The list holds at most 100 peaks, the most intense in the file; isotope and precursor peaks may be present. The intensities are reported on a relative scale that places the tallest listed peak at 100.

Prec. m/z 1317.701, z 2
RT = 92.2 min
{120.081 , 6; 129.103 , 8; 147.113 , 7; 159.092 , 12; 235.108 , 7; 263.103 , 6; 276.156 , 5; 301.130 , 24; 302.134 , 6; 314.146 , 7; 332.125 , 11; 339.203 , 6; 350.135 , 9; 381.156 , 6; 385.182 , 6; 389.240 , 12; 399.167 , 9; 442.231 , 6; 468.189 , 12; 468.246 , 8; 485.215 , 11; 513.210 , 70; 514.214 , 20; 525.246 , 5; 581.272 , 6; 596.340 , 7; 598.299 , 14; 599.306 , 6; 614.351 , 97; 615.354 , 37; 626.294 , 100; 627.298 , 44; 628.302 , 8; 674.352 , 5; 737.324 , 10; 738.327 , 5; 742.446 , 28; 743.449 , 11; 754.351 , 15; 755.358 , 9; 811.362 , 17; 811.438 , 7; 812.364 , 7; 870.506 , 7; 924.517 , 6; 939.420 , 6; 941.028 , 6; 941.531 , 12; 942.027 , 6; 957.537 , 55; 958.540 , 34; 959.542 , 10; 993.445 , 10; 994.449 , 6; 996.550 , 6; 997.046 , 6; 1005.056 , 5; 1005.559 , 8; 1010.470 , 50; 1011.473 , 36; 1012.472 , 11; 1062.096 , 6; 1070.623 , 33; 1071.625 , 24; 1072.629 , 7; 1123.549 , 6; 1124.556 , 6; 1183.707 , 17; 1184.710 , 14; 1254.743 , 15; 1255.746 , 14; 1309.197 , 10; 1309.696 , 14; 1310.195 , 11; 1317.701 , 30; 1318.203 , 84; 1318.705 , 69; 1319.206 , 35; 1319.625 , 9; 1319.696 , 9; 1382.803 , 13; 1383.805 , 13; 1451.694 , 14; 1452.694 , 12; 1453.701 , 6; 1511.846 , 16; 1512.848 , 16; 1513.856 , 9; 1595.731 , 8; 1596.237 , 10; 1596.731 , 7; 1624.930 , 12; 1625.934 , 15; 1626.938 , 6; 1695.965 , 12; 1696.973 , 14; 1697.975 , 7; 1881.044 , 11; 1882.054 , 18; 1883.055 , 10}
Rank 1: (pyro)-QTWNLQGQALEQAIISQKPQLEK - 0.99
Mods: cyclisation to pyroglutamate on the N-terminus; Chemical formula: C117H188N32O37; Calculated mass: 2633.3813 Da; Protein: Tyrosine-protein kinase SYK (SYK, P43405); Residues: 134-156; Species: Homo sapiens; Observed mass: 2633.387 Da
Matched peaks: {"147.113": "y1", "276.156": "y2", "389.240": "y3", "614.351": "y5", "742.446": "y6", "870.506": "y7", "957.537": "y8", "1070.623": "y9", "1183.707": "y10", "1254.743": "y11", "1382.803": "y12", "1511.846": "y13", "1624.930": "y14", "1695.965": "y15", "1881.044": "y17", "941.028": "y17^2+", "1005.056": "y18^2+", "399.167": "b3", "513.210": "b4", "626.294": "b5", "754.351": "b6", "1010.470": "b9", "1123.549": "b10", "1451.694": "b13", "129.103": "y1-18", "596.340": "y5-18", "996.550": "y18-17^2+", "381.156": "b3-18", "737.324": "b6-17", "993.445": "b9-17", "485.215": "a4", "598.299": "a5", "1309.197": "prec-17^2+", "1317.701": "prec^2+", "301.130": "WN internal", "314.146": "QGQ internal", "339.203": "PQL internal", "385.182": "QGQA internal", "442.231": "QALE internal", "468.246": "PQLE internal", "159.092": "Imm-W", "302.134": "WN internal isotope", "514.214": "b4 isotope", "599.306": "a5 isotope", "615.354": "y5 isotope", "627.298": "b5 isotope", "628.302": "b5 2nd isotope", "738.327": "b6-17 isotope", "743.449": "y6 isotope", "755.358": "b6 isotope", "941.531": "y17^2+ isotope", "942.027": "y17^2+ 2nd isotope", "958.540": "y8 isotope", "959.542": "y8 2nd isotope", "994.449": "b9-17 isotope", "997.046": "y18-17^2+ isotope", "1005.559": "y18^2+ isotope", "1011.473": "b9 isotope", "1012.472": "b9 2nd isotope", "1071.625": "y9 isotope", "1072.629": "y9 2nd isotope", "1124.556": "b10 isotope", "1184.710": "y10 isotope", "1255.746": "y11 isotope", "1309.696": "prec-17^2+ isotope", "1310.195": "prec-17^2+ 2nd isotope", "1318.203": "prec^2+ isotope", "1318.705": "prec^2+ 2nd isotope", "1319.206": "prec^2+ 3rd isotope", "1383.805": "y12 isotope", "1452.694": "b13 isotope", "1453.701": "b13 2nd isotope", "1512.848": "y13 isotope", "1513.856": "y13 2nd isotope", "1625.934": "y14 isotope", "1626.938": "y14 2nd isotope", "1696.973": "y15 isotope", "1697.975": "y15 2nd isotope", "1882.054": "y17 isotope", "1883.055": "y17 2nd isotope"}

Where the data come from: The sample derives from Homo sapiens. Sample details: material: bladder tissue; method: LC-MS/MS, Q Exactive HF. The protein sample was treated with trypsin for digestion. Frag. method: HCD.